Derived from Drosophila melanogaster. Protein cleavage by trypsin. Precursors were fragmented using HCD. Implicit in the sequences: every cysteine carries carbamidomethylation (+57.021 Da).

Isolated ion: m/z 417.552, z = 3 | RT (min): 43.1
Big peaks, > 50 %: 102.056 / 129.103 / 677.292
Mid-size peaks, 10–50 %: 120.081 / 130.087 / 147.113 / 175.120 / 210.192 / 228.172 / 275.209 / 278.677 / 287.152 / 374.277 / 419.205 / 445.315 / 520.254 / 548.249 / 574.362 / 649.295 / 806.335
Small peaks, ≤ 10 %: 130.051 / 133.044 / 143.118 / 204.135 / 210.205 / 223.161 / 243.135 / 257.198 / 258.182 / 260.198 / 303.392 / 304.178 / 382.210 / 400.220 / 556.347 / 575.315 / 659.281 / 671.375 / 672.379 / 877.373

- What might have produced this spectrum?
  FRDEEEAVKK - almost certain

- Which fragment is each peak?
  102.056  Imm-E
120.081  Imm-F
129.103  y1-H2O
130.087  y1-NH3
147.113  y1
223.161  y4++
228.172  internal VK
257.198  y2-H2O
258.182  y2-NH3
275.209  y2
278.677  y5-H2O++
287.152  b2-NH3
304.178  b2
374.277  y3
419.205  b3
445.315  y4
520.254  a4
548.249  b4
556.347  y5-H2O
574.362  y5
649.295  a5
659.281  b5-H2O
677.292  b5
806.335  b6
877.373  b7